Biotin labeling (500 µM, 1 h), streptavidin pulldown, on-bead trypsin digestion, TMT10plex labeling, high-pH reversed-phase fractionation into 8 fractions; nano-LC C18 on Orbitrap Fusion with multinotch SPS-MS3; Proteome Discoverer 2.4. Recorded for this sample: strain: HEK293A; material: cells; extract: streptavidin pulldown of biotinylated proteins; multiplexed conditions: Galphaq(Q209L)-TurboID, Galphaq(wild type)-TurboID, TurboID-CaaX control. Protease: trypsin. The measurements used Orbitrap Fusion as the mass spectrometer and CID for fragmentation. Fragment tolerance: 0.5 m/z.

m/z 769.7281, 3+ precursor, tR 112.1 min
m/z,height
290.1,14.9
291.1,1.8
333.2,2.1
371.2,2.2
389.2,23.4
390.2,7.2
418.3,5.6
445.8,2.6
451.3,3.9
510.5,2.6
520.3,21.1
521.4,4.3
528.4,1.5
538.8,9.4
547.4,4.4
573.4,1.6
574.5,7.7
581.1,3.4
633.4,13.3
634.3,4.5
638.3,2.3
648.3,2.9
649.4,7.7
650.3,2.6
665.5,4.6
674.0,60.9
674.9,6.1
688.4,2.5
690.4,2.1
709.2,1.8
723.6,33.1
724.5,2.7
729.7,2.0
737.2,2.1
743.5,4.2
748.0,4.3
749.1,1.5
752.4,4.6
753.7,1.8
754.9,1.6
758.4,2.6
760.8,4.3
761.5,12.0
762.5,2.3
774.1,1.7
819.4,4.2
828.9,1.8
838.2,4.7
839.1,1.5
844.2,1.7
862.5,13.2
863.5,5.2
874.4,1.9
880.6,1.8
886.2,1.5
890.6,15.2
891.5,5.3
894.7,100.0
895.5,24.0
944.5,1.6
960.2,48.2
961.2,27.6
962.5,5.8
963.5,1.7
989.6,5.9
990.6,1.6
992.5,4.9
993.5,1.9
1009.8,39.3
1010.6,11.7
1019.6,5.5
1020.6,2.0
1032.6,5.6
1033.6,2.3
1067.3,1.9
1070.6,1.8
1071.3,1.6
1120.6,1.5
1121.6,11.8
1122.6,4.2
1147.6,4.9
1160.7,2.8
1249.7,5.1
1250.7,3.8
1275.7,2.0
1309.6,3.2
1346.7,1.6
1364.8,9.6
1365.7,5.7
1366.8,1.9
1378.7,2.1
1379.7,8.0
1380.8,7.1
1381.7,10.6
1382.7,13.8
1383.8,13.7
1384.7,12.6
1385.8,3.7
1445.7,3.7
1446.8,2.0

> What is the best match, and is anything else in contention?
#1 (tmtpro)-EQAGEAEGAQAVTQLMVDR	0.99

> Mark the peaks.
- 290.1: y2
- 371.2: y3-H2O
- 389.2: y3
- 390.2: y3 isotope
- 520.3: y4
- 521.4: y4 isotope
- 538.8: b8 2+
- 574.5: b9 2+
- 581.1: y10 2+
- 633.4: y5 or b3
- 638.3: b10 2+
- 674.0: b11 2+
- 690.4: b4
- 723.6: b12 2+
- 743.5: y6-H2O
- 761.5: y6
- 762.5: y6 isotope
- 819.4: b5
- 862.5: y7
- 863.5: y7 isotope
- 890.6: b6
- 891.5: b6 isotope
- 894.7: b15 2+
- 960.2: b16 2+
- 1009.8: b17 2+
- 1019.6: b7
- 1020.6: b7 isotope
- 1032.6: y9
- 1033.6: y9 isotope
- 1147.6: b9
- 1160.7: y10
- 1275.7: b10
- 1346.7: b11
- 1445.7: b12
- 1446.8: b12 isotope

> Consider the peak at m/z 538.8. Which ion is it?
m/z 538.8 represents b8 2+, namely the first 8 residues (EQAGEAEG), charge 2+.

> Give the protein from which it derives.
AP-3 complex subunit delta-1 (AP3D1, O14617), residues 538 to 556.

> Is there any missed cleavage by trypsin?
No site was missed.